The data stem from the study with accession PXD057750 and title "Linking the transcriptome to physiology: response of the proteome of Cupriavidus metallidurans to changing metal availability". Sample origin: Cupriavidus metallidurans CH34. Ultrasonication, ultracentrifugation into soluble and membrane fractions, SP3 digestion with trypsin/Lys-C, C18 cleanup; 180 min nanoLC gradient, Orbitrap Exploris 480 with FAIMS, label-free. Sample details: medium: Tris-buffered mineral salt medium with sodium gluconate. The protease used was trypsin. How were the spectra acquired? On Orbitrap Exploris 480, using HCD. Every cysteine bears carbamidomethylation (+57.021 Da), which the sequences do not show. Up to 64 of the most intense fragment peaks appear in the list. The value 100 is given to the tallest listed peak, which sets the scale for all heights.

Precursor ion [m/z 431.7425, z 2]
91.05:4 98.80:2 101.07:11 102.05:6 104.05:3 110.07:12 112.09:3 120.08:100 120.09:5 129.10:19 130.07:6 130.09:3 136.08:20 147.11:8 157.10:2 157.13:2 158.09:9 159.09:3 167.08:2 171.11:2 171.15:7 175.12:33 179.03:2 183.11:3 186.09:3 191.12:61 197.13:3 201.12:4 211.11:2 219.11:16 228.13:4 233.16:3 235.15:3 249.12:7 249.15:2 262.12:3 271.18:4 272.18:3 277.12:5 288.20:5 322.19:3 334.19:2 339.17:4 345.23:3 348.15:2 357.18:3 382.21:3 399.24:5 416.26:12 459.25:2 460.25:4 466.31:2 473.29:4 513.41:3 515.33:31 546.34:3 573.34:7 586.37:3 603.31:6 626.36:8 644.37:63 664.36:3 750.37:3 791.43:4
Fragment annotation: y1 = 175.12, y2 = 288.20, y3 = 416.26, y4 = 515.33, y5 = 644.37, y6 = 791.43, b2 = 219.11, b3 = 348.15, y1-NH3 = 158.09, y2-NH3 = 271.18, y5-H2O = 626.36, a2 = 191.12, VQ internal = 228.13, FE-CO internal = 249.12, FE internal = 277.12, EVQ-H2O internal = 339.17, EVQ internal = 357.18, Q immonium = 101.07, E immonium = 102.05, R-NH3 immonium = 112.09, F immonium = 120.08
Leading candidate: AFEVQIR, probability 0.99
Modified residues: none | Calculated mass: 861.4709 Da | Bonds covered: 6 of 6 | Protein match: GTP pyrophosphokinase (relA, Q1LP81) | Protein positions: 331-337 | Species: Cupriavidus metallidurans | Order not fixed by the main ion series: none